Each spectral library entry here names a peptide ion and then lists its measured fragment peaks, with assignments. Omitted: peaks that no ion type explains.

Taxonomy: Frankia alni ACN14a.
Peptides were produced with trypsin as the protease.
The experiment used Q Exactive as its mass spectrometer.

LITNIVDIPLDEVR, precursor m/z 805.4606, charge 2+
175.119 20 = y1, 183.149 25 = internal-IP-CO, 199.181 42 = a2, 200.139 7 = internal-NI-CO, 211.144 35 = internal-IP, 216.098 43 = internal-TN
227.175 30 = b2, 228.135 7 = internal-NI, 274.187 57 = y2, 310.212 20 = b3-H2O, 328.223 7 = b3, 329.182 33 = internal-ITN
403.230 18 = y3, 425.239 8 = b4-NH3, 439.256 19 = internal-DIPL, 442.268 24 = b4, 538.327 7 = b5-NH3, 555.353 12 = b5
728.394 84 = y6, 841.478 62 = y7, 956.505 65 = y8, 1055.574 100 = y9, 1168.658 17 = y10, 1282.702 15 = y11
1383.747 18 = y12
ID confidence: 0.99

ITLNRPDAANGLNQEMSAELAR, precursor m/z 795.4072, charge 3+
175.119 26 = y1, 187.144 16 = a2, 215.139 20 = b2, 243.109 18 = internal-NQ, 359.240 18 = y3, 488.284 20 = y4
559.320 24 = y5, 562.297 33 = b11 2+, 598.370 14 = b5, 646.352 71 = y6, 777.393 100 = y7, 810.453 16 = b7
881.478 15 = b8, 906.436 74 = y8, 952.525 24 = b9, 1017.469 15 = y9-NH3, 1034.492 39 = y9, 1066.562 24 = b10
1085.538 14 = y20 2+, 1106.553 13 = b11-NH3, 1123.586 50 = b11, 1131.509 19 = y10-NH3, 1148.537 66 = y10, 1208.679 20 = a12
1236.670 36 = b12, 1350.701 18 = b13
ID confidence: 0.99